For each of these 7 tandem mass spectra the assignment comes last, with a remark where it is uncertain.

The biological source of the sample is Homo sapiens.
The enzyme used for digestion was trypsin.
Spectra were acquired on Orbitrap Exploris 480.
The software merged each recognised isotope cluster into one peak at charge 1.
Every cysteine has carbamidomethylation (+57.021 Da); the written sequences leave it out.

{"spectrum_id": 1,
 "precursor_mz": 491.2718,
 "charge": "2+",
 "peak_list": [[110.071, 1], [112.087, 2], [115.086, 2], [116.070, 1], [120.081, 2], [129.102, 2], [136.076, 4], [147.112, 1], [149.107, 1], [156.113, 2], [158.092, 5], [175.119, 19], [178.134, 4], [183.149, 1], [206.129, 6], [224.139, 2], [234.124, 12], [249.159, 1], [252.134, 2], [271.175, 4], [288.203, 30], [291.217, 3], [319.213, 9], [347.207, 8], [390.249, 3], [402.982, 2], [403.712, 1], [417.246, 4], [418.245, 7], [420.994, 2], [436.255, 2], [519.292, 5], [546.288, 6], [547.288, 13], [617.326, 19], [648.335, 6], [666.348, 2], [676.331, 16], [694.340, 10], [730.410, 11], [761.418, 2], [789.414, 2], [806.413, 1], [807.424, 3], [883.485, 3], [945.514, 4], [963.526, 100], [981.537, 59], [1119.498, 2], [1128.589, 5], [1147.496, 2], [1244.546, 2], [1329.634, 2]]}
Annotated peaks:
y1 175.119
y2 288.203
b7 694.340
b8 807.424
y1-NH3 158.092
y2-NH3 271.175
b7-H2O 676.331
b8-H2O 789.414
a7 666.348
precursor 981.537
imm. R-NH3 112.087
Sequences that fit: {"[+26.0157]-SSPPTTPLR": "25%", "NHWQKIR": "15%", "another sequence or form": "60%"}

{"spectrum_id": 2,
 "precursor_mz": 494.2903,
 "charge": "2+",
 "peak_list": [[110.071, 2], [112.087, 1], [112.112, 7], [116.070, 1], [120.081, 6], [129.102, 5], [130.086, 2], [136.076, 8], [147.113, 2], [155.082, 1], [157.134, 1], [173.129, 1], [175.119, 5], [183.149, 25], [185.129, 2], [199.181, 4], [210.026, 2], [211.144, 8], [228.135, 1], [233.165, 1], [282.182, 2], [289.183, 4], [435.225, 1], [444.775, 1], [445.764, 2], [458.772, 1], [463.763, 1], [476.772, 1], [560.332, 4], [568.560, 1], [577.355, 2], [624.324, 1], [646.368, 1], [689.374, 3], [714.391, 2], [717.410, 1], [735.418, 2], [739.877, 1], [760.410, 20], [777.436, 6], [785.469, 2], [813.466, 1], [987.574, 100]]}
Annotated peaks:
y1 175.119
y4 577.355
y4^2 289.183
y6 777.436
y7^2 445.764
b2 211.144
b3 282.182
b6 714.391
b7 813.466
y4-NH3 560.332
y5-NH3 689.374
y6-NH3 760.410
a2 183.149
a7 785.469
precursor 987.574
imm. R-NH3 112.087
imm. F 120.081
Sequences that fit: {"[+26.0157]-ALAEFRVR": "80%", "another sequence or form": "20%"}

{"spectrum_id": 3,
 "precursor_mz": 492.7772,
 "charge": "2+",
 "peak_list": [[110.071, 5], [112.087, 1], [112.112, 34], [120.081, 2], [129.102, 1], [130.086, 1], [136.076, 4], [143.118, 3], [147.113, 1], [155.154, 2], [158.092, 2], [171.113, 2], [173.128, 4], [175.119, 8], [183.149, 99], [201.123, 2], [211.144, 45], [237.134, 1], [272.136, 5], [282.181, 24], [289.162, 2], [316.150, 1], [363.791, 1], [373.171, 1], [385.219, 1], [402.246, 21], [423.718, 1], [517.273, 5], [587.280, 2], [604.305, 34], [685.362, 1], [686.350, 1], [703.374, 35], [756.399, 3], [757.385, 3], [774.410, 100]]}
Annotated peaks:
y1 175.119
y2 289.162
y3 402.246
y4 517.273
y5 604.305
y6 703.374
y7 774.410
b2 211.144
b3 282.181
y1-NH3 158.092
y2-NH3 272.136
y3-NH3 385.219
y5-NH3 587.280
y6-H2O 685.362
y6-NH3 686.350
y7-H2O 756.399
y7-NH3 757.385
a2 183.149
AV-CO internal 143.118
AV internal 171.113
SDL internal 316.150
AVSD internal 373.171
imm. R-NH3 112.087
Sequences that fit: {"[+26.0157]-ALAVSDLNR": "85%", "another sequence or form": "15%"}

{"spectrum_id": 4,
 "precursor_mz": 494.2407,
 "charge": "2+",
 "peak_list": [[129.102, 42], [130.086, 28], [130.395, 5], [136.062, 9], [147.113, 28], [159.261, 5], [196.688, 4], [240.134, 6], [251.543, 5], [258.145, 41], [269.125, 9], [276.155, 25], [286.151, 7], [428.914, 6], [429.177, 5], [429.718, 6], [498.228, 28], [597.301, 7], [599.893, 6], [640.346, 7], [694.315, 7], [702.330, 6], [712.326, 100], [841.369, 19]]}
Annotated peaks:
y1 147.113
y2 276.155
y6 702.330
y7^2 429.718
b2 286.151
b4 498.228
b5 597.301
b6 712.326
b7 841.369
y1-H2O 129.102
y1-NH3 130.086
y2-H2O 258.145
b2-NH3 269.125
b6-H2O 694.315
Sequences that fit: {"ERPDVDEK": "99%"}

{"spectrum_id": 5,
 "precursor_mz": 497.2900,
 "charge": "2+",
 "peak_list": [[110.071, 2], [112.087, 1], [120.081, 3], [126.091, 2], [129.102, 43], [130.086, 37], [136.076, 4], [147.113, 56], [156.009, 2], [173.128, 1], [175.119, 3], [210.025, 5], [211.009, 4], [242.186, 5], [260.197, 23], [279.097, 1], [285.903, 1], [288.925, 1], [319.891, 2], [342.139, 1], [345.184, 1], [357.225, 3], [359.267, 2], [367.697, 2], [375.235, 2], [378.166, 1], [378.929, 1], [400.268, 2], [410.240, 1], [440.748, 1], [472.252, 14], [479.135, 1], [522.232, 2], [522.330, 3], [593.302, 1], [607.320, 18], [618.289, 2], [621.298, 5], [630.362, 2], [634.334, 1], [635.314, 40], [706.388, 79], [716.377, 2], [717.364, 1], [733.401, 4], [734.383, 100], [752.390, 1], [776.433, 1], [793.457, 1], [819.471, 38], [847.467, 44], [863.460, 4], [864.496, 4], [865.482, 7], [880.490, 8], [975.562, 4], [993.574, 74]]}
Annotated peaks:
y1 147.113
y2 260.197
y3 359.267
y4 522.330
y6 793.457
y7 880.490
y7^2 440.748
b3 357.225
b4 472.252
b5 635.314
b6 734.383
b6^2 367.697
b7 847.467
y1-H2O 129.102
y1-NH3 130.086
y2-H2O 242.186
y6-NH3 776.433
y7-NH3 863.460
b5-NH3 618.289
b6-H2O 716.377
b6-NH3 717.364
a2 173.128
a5 607.320
a6 706.388
a7 819.471
precursor 993.574
DY internal 279.097
DYV internal 378.166
SRDY internal 522.232
imm. R-NH3 112.087
imm. Y 136.076
Sequences that fit: {"ISRDYVLK": "99%"}

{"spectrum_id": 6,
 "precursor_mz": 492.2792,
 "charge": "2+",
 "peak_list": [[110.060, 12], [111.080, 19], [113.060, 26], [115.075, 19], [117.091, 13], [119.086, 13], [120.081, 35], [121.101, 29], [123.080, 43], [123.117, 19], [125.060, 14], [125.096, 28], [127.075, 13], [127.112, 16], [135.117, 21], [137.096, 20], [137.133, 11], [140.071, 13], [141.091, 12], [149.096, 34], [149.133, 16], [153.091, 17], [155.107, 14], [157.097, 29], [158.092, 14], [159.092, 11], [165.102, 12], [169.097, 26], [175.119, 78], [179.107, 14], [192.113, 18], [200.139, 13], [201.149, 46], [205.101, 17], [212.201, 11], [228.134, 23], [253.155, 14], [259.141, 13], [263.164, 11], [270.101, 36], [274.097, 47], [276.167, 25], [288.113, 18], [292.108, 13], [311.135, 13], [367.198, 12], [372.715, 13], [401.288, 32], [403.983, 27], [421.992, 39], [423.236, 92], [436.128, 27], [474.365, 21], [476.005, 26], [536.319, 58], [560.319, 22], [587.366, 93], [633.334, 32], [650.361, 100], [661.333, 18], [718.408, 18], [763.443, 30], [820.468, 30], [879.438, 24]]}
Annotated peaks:
y4 560.319
b2 276.167
b3 423.236
b5 650.361
b2-NH3 259.141
b5-NH3 633.334
imm. F 120.081
imm. W 159.092
Sequences that fit: {"KFFQVWK at M+1": "50%", "another sequence or form": "50%"}

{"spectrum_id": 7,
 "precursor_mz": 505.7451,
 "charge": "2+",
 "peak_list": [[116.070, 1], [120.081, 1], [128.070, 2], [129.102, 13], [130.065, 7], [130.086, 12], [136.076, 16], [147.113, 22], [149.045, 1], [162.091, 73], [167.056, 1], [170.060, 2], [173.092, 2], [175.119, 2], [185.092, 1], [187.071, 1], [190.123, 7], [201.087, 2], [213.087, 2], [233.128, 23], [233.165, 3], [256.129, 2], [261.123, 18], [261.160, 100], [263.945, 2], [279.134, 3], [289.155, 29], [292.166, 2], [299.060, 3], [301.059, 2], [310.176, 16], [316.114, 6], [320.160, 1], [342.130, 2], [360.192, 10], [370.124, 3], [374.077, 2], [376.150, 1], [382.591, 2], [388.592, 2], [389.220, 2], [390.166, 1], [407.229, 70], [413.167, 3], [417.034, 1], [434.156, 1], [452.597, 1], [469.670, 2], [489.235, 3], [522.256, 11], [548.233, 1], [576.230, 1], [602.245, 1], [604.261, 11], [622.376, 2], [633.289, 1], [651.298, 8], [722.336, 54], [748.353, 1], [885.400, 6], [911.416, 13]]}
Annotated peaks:
y1 147.113
y2 310.176
y3 407.229
y4 522.256
y5 651.298
y6 722.336
y7 885.400
b2 289.155
b3 360.192
b4 489.235
b5 604.261
y1-H2O 129.102
y1-NH3 130.086
y2-H2O 292.166
y3-H2O 389.220
y5-H2O 633.289
a2 261.160
AE-CO internal 173.092
DP-CO internal 185.092
AE internal 201.087
DP internal 213.087
PY-CO internal 233.128
PY internal 261.123
AED internal 316.114
EDP internal 342.130
DPY internal 376.150
AEDP internal 413.167
imm. Y 136.076
Sequences that fit: {"[+26.0157]-VYAEDPYK": "85%", "another sequence or form": "15%"}